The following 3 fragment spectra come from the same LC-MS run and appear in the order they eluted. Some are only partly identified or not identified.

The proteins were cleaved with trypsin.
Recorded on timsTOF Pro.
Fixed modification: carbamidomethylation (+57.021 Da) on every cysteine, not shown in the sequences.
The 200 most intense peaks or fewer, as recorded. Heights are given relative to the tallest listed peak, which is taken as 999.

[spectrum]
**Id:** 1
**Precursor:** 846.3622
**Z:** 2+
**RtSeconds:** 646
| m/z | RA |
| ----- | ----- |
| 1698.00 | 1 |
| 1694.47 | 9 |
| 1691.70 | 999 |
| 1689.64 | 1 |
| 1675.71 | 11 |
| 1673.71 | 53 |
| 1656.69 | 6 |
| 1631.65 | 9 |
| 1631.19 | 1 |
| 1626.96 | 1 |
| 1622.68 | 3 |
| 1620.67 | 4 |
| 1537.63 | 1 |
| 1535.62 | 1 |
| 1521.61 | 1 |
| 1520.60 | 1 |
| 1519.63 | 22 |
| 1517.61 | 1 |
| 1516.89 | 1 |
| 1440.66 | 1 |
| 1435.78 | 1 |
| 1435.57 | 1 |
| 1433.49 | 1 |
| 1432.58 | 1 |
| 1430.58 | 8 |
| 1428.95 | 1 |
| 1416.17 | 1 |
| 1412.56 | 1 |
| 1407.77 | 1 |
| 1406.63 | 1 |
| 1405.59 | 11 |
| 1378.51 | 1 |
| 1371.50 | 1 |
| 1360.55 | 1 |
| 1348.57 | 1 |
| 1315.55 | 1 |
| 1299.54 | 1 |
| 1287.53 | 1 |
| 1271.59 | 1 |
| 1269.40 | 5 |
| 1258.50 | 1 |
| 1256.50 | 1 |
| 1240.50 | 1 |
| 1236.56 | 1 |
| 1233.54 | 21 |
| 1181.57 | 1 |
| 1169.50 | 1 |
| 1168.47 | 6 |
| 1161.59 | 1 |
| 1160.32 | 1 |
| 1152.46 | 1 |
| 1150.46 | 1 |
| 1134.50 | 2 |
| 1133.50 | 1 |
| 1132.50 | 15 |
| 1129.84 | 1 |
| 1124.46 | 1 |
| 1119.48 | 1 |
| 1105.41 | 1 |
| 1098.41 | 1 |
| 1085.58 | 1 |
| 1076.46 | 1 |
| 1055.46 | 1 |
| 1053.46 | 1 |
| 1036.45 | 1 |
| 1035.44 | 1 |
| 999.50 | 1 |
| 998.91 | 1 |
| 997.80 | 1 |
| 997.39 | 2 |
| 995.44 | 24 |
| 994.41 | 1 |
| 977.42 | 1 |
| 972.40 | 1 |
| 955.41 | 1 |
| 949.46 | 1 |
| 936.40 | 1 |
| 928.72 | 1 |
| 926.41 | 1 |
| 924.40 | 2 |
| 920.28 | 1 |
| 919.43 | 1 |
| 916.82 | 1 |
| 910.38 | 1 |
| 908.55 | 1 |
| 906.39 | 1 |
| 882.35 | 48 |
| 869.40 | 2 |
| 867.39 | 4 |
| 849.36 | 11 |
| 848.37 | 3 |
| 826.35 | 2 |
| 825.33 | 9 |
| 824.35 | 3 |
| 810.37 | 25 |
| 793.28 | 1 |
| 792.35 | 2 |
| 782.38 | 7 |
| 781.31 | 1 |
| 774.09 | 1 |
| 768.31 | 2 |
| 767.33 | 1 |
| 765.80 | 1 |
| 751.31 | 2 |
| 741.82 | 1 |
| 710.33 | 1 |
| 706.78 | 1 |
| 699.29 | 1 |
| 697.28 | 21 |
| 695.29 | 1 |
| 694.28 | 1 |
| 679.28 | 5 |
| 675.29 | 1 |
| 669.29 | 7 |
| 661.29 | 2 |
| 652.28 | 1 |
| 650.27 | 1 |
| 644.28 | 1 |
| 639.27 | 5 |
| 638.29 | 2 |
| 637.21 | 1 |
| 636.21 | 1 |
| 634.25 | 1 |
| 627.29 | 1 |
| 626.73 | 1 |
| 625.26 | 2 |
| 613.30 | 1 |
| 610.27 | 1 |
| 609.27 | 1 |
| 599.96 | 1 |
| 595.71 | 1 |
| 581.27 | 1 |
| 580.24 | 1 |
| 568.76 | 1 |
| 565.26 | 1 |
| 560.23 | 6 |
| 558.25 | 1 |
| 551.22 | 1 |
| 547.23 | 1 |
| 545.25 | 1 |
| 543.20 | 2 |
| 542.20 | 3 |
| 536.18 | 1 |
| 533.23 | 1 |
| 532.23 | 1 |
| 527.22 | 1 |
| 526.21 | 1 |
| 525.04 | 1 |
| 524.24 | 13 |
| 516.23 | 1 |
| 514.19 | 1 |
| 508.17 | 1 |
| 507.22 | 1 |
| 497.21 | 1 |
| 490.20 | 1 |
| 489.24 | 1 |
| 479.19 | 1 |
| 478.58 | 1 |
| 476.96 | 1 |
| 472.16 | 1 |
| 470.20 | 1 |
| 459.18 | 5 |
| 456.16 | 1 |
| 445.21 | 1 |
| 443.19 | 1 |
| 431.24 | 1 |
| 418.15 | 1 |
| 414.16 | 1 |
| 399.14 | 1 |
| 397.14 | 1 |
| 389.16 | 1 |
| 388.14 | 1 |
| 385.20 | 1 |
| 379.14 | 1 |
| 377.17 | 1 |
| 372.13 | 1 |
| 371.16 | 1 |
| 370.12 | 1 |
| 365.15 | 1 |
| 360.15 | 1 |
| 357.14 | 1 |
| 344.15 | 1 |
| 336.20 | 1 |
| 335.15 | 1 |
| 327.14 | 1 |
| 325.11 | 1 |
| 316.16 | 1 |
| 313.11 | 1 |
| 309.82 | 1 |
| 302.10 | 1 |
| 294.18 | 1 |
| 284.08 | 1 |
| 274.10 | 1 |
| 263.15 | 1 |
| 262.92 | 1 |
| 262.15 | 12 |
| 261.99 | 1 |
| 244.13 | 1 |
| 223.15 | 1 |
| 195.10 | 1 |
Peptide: ATNGDTHLGGEDFDSR (0.99)
Modifications: none
Precursor mass error: -5.0 ppm
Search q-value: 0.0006
Order taken from the database: none
Fragment ions:
244.13 y2-H2O
262.15 y2
263.15 y2 iso1
344.15 b4
360.15 y3-NH3
377.17 y3
459.18 b5
507.22 y4-NH3
524.24 y4
532.23 a6
560.23 b6
639.27 y5
669.29 a7
679.28 b7-H2O
694.28 y13-H2O++
697.28 b7
706.78 b14-H2O++
751.31 y14-H2O++
768.31 y6
782.38 a8
792.35 b8-H2O
810.37 b8
825.33 y7
867.39 b9
882.35 y8
906.39 b10-H2O
924.40 b10
977.42 y9-H2O
995.44 y9
1035.44 b11-H2O
1036.45 b11-H2O iso1
1053.46 b11
1132.50 y10
1133.50 y10 iso1
1150.46 b12-H2O
1168.47 b12
1233.54 y11
1315.55 b13
1348.57 y12
1405.59 y13
1412.56 b14-H2O
1430.58 b14
1517.61 b15
1519.63 y14
1620.67 y15
1691.70 precursor

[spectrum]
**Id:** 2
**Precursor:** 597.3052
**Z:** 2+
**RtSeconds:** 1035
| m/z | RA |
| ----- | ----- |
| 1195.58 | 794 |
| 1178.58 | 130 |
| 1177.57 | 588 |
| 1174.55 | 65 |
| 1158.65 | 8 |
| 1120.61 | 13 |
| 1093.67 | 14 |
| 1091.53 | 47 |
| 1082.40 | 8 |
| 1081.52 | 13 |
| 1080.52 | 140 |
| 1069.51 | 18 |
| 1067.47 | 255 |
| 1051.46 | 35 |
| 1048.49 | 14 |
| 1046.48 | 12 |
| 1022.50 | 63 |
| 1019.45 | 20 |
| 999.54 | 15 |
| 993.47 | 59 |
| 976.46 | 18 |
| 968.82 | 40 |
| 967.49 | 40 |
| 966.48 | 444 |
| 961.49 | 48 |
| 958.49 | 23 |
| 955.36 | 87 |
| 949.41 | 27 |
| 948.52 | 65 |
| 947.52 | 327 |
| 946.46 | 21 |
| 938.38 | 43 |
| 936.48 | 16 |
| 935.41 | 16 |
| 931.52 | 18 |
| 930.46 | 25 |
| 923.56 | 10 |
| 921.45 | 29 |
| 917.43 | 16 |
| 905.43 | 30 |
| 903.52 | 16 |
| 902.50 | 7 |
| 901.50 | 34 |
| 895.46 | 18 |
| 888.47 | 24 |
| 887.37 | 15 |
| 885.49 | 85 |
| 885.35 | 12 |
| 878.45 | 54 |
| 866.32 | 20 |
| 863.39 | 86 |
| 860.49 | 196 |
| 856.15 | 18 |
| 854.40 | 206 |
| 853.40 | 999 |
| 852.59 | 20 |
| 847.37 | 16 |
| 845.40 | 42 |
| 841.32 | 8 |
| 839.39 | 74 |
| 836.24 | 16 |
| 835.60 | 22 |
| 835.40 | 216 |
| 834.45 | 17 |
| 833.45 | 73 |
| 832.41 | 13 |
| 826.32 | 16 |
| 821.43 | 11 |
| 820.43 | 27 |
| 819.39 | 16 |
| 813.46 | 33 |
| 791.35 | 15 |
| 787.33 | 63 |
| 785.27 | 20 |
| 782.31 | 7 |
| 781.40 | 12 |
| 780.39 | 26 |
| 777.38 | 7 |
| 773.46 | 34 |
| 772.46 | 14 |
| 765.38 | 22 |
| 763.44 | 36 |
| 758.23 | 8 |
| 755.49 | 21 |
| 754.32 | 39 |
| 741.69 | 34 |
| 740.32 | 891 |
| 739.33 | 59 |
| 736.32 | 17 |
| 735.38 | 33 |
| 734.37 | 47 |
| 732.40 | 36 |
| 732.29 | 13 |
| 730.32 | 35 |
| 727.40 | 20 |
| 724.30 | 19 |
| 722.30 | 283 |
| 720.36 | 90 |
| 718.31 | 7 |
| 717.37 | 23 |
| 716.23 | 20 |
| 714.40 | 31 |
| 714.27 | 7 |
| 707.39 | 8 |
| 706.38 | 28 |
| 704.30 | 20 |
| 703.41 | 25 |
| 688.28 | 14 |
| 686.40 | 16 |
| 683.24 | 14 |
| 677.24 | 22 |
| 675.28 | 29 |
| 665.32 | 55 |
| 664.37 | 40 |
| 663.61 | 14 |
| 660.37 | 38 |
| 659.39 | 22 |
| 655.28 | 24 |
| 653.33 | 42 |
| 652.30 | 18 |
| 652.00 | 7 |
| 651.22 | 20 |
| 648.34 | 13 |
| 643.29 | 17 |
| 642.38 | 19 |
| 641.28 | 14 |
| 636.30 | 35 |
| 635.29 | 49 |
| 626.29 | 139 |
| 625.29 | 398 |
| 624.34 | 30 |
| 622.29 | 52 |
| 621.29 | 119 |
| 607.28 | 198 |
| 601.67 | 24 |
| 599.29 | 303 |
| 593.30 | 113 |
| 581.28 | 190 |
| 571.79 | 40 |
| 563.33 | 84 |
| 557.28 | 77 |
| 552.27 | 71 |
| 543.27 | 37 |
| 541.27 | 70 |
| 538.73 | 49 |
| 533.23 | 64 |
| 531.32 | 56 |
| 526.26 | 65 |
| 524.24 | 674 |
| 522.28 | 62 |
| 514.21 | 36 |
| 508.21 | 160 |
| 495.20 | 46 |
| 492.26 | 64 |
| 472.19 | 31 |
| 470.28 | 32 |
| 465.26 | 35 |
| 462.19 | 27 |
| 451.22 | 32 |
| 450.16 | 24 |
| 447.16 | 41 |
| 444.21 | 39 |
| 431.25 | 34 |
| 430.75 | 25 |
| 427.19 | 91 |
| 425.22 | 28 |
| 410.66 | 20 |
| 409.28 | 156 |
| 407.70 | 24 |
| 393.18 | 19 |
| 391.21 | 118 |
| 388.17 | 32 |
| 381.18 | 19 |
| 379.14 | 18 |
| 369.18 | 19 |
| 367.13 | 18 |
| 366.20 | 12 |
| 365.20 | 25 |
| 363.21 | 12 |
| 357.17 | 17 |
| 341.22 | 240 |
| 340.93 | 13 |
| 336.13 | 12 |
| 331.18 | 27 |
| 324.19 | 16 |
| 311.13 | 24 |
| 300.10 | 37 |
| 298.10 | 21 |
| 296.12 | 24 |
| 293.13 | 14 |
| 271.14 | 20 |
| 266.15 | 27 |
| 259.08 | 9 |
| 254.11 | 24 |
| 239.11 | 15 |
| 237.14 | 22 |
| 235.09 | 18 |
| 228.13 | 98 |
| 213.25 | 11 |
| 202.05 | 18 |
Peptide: INIIDTPGHVD (0.90); or LNIIDTPGHVD (0.10)
The sequence fits with Ile and with Leu.
Modifications: none
Precursor mass error: -10.8 ppm
Order taken from the database: G8-H9, V10-D11
Fragment ions (best match):
228.13 b2
324.19 b3-NH3
341.22 b3
391.21 int PGHV
393.18 int TPGH
427.19 y4
522.28 b10-NH3++
524.24 y5
607.28 y6-H2O
625.29 y6
626.29 y6 iso1
722.30 y7-H2O
740.32 y7
835.40 y8-H2O
853.40 y8
854.40 y8 iso1
961.49 b9
966.48 y9
967.49 y9 iso1
1080.52 y10
1081.52 y10 iso1

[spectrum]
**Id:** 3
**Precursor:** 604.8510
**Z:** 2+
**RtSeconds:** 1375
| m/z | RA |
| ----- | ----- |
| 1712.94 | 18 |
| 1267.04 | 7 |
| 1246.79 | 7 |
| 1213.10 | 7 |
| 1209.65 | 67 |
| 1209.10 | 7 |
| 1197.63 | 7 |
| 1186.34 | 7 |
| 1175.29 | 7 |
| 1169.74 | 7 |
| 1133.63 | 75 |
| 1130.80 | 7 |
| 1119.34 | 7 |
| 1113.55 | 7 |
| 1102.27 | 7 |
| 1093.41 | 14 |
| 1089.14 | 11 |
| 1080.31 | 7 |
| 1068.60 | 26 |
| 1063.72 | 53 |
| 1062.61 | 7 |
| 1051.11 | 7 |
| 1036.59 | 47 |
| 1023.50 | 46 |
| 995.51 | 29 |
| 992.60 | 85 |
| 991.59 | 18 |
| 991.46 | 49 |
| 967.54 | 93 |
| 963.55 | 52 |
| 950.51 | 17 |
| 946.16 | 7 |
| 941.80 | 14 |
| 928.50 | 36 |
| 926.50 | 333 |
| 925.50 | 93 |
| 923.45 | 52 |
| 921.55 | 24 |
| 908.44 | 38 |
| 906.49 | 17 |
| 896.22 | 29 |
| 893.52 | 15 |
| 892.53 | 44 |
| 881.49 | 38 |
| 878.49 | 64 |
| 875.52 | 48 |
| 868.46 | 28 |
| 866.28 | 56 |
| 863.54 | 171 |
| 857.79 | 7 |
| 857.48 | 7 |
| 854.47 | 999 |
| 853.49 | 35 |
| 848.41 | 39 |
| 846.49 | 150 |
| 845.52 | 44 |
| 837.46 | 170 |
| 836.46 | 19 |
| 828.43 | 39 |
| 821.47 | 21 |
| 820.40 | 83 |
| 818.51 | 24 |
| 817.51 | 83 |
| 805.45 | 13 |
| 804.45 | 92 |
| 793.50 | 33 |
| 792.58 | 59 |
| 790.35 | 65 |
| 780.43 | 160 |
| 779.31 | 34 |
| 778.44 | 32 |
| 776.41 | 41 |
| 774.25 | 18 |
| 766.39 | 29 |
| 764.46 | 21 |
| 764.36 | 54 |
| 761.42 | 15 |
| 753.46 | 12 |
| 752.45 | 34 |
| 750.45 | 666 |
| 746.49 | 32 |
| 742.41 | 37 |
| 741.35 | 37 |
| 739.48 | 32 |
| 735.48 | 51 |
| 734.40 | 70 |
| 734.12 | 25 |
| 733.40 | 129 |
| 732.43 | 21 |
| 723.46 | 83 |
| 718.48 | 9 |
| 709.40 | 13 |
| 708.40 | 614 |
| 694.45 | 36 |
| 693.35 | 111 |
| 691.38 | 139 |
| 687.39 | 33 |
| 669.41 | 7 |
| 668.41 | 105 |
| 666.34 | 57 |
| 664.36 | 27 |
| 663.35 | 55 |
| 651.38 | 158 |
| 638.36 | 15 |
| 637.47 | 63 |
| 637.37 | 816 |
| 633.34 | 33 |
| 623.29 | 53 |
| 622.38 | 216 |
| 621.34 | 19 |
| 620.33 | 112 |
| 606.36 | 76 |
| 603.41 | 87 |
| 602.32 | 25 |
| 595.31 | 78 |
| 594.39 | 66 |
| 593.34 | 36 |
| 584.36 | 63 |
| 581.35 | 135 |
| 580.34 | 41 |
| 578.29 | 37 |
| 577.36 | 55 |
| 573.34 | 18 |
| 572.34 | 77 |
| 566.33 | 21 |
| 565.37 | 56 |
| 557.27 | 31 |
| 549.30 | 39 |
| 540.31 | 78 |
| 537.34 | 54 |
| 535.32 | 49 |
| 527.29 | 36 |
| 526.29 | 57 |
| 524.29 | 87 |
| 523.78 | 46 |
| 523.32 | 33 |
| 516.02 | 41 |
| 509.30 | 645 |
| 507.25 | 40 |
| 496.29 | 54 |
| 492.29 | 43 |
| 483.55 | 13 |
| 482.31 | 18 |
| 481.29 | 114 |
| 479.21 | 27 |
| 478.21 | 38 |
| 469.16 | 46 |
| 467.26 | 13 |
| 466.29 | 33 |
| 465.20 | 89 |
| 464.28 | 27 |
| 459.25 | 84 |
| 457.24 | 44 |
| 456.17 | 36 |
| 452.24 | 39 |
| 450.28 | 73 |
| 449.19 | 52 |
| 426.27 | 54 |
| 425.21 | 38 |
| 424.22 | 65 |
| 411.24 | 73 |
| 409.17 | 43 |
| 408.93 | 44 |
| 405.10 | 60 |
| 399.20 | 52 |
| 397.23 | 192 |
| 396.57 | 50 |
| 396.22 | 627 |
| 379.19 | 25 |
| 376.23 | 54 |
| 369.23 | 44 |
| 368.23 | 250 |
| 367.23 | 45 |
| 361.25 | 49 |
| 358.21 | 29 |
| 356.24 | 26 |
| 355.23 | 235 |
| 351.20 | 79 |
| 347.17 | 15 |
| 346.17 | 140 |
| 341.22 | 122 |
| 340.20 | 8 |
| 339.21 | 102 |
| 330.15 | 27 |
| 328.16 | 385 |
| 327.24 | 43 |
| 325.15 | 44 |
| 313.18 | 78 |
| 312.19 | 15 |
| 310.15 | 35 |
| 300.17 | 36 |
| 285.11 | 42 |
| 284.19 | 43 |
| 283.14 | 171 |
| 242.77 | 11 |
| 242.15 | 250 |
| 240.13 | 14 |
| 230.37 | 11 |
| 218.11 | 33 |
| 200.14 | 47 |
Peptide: AAVLPANLIQAQ (0.65); or other (0.35)
Fragment ions:
218.11 y2
242.15 b3
283.14 int PAN
284.19 int AVL
313.18 int IQA
327.24 a4
328.16 y3-H2O
341.22 int NLI
346.17 y3
347.17 y3 iso1
355.23 b4
396.22 int LPAN
397.23 int LPAN iso1
426.27 int LIQA
459.25 y4
509.30 int PANLI
523.32 b6
572.34 y5
573.34 y5 iso1
620.33 b7-NH3
637.37 b7
732.43 b8-H2O
750.45 b8
837.46 y8-NH3
845.52 b9-H2O
846.49 b9-NH3
854.47 y8
863.54 b9
950.51 y9-NH3
967.54 y9
991.59 b10
1062.61 b11